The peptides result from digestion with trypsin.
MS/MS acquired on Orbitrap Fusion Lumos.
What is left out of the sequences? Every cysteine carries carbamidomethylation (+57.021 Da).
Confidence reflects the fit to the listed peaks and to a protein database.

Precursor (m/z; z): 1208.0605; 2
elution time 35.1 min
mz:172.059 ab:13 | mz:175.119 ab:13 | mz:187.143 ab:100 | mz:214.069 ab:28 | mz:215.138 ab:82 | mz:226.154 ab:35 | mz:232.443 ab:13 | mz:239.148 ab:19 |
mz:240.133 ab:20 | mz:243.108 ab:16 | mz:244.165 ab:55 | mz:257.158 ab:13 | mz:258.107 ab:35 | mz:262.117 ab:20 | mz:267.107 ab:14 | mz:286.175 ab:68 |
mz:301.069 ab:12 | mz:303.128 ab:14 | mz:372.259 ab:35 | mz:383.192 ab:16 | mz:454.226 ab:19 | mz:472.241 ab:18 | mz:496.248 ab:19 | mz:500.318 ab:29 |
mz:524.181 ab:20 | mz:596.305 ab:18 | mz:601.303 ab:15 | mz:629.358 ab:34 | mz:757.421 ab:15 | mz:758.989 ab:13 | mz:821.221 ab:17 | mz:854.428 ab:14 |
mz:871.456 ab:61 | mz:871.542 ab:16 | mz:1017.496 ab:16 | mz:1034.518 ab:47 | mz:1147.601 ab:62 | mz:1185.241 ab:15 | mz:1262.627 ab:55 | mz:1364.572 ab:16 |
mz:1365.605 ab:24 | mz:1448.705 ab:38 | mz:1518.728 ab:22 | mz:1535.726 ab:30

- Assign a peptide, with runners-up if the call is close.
  TLAADFNM(+15.99)SWDLYNQEQKPK
Match probability: 99%

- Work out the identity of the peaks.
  [(244.165, "y2"), (372.259, "y3"), (500.318, "y4"), (629.358, "y5"), (757.421, "y6"), (871.456, "y7"), (1034.518, "y8"), (1147.601, "y9"), (1262.627, "y10"), (1448.705, "y11"), (1535.726, "y12"), (215.138, "b2"), (286.175, "b3"), (472.241, "b5"), (226.154, "y2-H2O"), (854.428, "y7-NH3"), (1017.496, "y8-NH3"), (1518.728, "y12-NH3"), (454.226, "b5-H2O"), (601.303, "b6-H2O"), (1364.572, "b12-NH3"), (187.143, "a2"), (243.108, "NQ internal"), (257.158, "QK internal"), (258.107, "QE internal"), (262.117, "FN internal"), (524.181, "DFNM(+15.99) internal")]

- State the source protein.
  Formyltetrahydrofolate deformylase (purU, A5FHG8), residues 70 to 89.

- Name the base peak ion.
  The peak at m/z 187.143 is the ion a2, which here means the first 2 residues (TL), charge 1+, minus CO.

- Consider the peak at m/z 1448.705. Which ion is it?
  mz=1448.705; ion=y11; description=the last 11 residues (WDLYNQEQKPK), charge 1+

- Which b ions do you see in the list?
  b2, b3 and b5.